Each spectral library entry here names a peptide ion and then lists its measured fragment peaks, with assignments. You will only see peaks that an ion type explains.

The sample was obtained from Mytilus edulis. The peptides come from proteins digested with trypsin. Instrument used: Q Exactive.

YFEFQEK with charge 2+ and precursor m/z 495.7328
84.045	10	Imm-E-18
84.081	20	Imm-K-17
101.071	12	Imm-Q
102.055	4	Imm-E
120.081	45	Imm-F
129.102	31	y1-18
130.086	12	y1-17
136.075	100	Imm-Y
147.112	14	y1
258.144	13	y2-18
276.157	11	y2
283.143	29	a2
311.138	4	b2
386.202	4	y3-18
387.189	7	y3-17
404.212	3	y3
405.176	5	int. EFQ
424.182	2	int. FEF
551.280	11	y4
662.314	7	y5-18
680.323	16	y5
827.391	9	y6
Reliability: high

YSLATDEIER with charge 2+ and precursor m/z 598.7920
84.045	8	Imm-E-18
86.096	78	Imm-L/I
102.055	6	Imm-E
136.075	100	Imm-Y
157.132	6	int. LA-28
158.092	3	y1-17
173.128	14	int. SL-28
175.118	19	y1
183.112	2	int. SL-18
185.128	4	int. LA
189.086	2	int. TD-28
201.123	8	int. SL
215.139	7	int. EI-28
217.081	1	int. TD
223.107	28	a2
233.091	14	b2-18
243.132	3	int. EI
245.075	3	int. DE
251.101	20	b2
287.133	2	y2-17
304.160	2	y2
346.125	3	int. TDE
346.174	14	b3-18
364.183	1	b3
400.218	1	y3-17
408.195	2	y7-18(2+)
417.160	3	int. ATDE
417.246	8	y3
464.737	3	y8-18(2+)
528.270	2	y4-18
546.287	26	y4
661.313	17	y5
744.348	2	y6-18
762.359	51	y6
815.380	9	y7-18
833.396	66	y7
946.479	34	y8
1015.496	5	y9-18
1033.514	29	y9
Reliability: high

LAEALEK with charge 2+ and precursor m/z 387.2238
84.044	4	Imm-E-18
84.081	13	Imm-K-17
86.096	100	Imm-L/I
102.055	4	Imm-E
129.102	14	y1-18
130.086	6	y1-17
147.112	12	y1
157.133	24	a2
173.092	3	int. AE-28
183.076	1	int. AE-18
185.128	12	b2
201.086	10	int. AE
215.138	2	int. LE-28
243.133	3	int. LE
258.144	10	y2-18
272.123	10	int. AEA
276.154	10	y2
296.159	2	b3-18
314.170	4	b3
357.212	2	a4
385.207	2	b4
389.238	5	y3
443.213	1	int. EALE
460.275	9	y4
571.306	5	y5-18
589.317	12	y5
660.354	19	y6
Reliability: fairly high

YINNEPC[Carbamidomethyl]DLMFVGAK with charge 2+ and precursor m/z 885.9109
129.102	30	y1-18
130.085	7	y1-17
136.075	100	Imm-Y
147.112	19	y1
201.122	8	y2-17
218.148	8	y2
228.134	8	int. VGA
249.158	42	a2
275.170	11	y3
277.155	6	b2
358.135	23	int. NNE
374.239	7	y4
391.198	5	b3
486.203	19	int. PC[Carbamidomethyl]DL
521.304	10	y5
617.248	8	b5-17
652.350	7	y6
880.463	6	y8
1040.491	10	y9
1137.541	84	y10
Reliability: high

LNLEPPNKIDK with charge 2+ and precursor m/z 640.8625
102.055	14	Imm-E
129.102	27	y1-18
130.086	7	y1-17
147.113	10	y1
200.138	14	a2
211.107	11	b2-17
228.133	77	b2
244.131	2	y2-18
262.138	4	y2
309.154	3	int. PPN
340.196	6	int. PNK
341.217	16	b3
357.175	5	int. NLE
375.224	2	y3
406.237	11	y7(2+)
437.249	14	int. PPNK
453.281	4	int. PNKI
461.753	4	y8-18(2+)
503.320	3	y4
550.336	6	int. PPNKI
617.359	4	y5
665.359	16	int. PPNKID
714.412	14	y6
793.453	7	y7-18
794.439	5	y7-17
811.464	100	y7
922.488	9	y8-18
1053.590	7	y9
Reliability: high

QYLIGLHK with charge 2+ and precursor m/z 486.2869
84.045	16	Imm-Q-17
84.081	56	Imm-K-17
86.097	100	Imm-L/I
101.071	9	a1
101.107	4	Imm-K
110.071	54	Imm-H
129.102	63	y1-18
130.086	14	y1-17
136.075	29	Imm-Y
147.112	22	y1
199.180	10	int. LI-28
227.174	5	int. LI
251.149	4	int. LH
264.134	14	a2
266.160	14	y2-18
274.118	17	b2-18
275.100	2	b2-17
284.170	27	y2
284.194	2	int. LIG
292.128	4	b2
308.170	12	int. GLH
387.200	8	b3-18
388.187	5	b3-17
397.255	2	y3
405.212	4	b3
413.234	4	b7(2+)
421.254	4	int. IGLH
436.262	3	y4-18
454.276	33	y4
477.281	13	precursor-18(2+)
557.307	11	b5-18
567.359	18	y5
670.389	7	b6-18
680.443	13	y6
843.503	5	y7
Reliability: high